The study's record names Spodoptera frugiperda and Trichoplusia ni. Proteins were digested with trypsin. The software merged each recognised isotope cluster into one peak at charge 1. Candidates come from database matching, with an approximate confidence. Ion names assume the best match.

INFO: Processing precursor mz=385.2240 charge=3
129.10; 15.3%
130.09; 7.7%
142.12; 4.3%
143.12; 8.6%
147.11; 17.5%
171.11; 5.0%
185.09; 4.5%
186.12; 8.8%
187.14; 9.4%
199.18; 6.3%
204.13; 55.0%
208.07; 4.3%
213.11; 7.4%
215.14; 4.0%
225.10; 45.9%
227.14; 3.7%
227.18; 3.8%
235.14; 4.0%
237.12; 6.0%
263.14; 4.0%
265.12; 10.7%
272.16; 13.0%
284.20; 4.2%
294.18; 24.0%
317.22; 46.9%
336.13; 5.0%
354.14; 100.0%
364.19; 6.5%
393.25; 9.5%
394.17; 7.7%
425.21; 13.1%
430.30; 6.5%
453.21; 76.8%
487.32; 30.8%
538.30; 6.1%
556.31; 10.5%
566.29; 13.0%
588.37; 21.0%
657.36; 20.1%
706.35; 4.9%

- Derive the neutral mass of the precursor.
  (m/z − 1.00728) × 3 = 1152.650 Da.

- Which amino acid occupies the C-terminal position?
  K, that is, lysine.

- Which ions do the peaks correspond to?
  147.11: y1
204.13: y2
317.22: y3
430.30: y4
487.32: y5
588.37: y6
225.10: b2
354.14: b3
453.21: b4
566.29: b5
129.10: y1-H2O
130.09: y1-NH3
186.12: y2-H2O
336.13: b3-H2O
706.35: b7-H2O
425.21: a4
538.30: a5
143.12: int. GI-CO
171.11: int. GI
187.14: int. IT-CO
199.18: int. II-CO
215.14: int. IT
227.18: int. II
272.16: int. ITG
284.20: int. GII

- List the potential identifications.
  SHEVITGIIGK
Confidence in the match: almost certain

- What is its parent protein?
  N-sulphoglucosamine sulphohydrolase isoform X1 (LOC113508096, A0A7E5X133, Trichoplusia ni), residues 120 to 130.

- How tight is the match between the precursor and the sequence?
  The theoretical value, m/z 385.2240, yields a relative error of -0.1 ppm.

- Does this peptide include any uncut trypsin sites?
  No, none.